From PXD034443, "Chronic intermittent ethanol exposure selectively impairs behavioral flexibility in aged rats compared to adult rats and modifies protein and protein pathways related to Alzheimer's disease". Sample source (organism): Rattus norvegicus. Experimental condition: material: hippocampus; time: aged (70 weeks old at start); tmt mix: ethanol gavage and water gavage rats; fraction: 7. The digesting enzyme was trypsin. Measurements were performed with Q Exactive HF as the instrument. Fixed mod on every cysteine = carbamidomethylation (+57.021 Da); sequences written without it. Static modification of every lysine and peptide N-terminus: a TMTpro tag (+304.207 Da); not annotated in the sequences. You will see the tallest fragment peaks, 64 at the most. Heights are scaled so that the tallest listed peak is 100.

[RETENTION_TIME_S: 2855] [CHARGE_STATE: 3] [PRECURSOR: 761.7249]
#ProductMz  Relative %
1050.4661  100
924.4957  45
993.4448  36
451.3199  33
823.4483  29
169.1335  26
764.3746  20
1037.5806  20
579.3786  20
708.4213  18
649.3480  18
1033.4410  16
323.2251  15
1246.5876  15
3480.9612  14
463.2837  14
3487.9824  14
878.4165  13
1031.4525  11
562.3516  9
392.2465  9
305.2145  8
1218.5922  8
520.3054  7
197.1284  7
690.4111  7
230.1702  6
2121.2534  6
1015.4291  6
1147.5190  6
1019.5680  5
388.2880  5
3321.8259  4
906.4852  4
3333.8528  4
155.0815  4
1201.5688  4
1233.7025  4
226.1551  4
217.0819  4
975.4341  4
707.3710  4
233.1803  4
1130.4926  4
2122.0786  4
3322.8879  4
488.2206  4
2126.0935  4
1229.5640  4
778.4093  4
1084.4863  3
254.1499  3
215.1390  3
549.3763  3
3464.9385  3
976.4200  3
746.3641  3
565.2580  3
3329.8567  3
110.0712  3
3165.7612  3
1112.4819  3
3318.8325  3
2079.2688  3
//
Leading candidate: SAGEDNDGPVLTDEQK
Confidence: 99%
Mods: only the fixed ones | Chemical formula: C83[13C]14H157N21[15N]4O37 | Theoretical neutral mass: 2282.1523 Da | Precursor mass error: +0.2 ppm | Backbone bonds with an ion: 15 of 15 | Protein: ADP-ribosylation factor-like protein 6-interacting protein 4 (Arl6ip4, Q4V8I5) | Position in protein: 142-157 | Neutral mass: 2282.153 Da | Order not shown by the fragments: none
Annotation: 155.0815 internal GP | 169.1335 internal PV-CO | 197.1284 internal PV | 215.1390 internal LT | 217.0819 internal TD | 254.1499 internal GPV | 305.2145 tag ion | 392.2465 b1 | 451.3199 y1 | 463.2837 b2 | 520.3054 b3 | 562.3516 y2-NH3 | 579.3786 y2 | 649.3480 b4 | 690.4111 y3-H2O | 708.4213 y3 | 746.3641 b5-H2O | 764.3746 b5 | 823.4483 y4 | 878.4165 b6 | 906.4852 y5-H2O | 924.4957 y5 | 975.4341 b7-H2O | 976.4200 b7-NH3 | 993.4448 b7 | 1019.5680 y6-H2O | 1033.4410 b8-NH3 | 1037.5806 y6 | 1050.4661 b8 | 1130.4926 b9-NH3 | 1147.5190 b9 | 1218.5922 a10 | 1229.5640 b10-NH3 | 1233.7025 y8 | 1246.5876 b10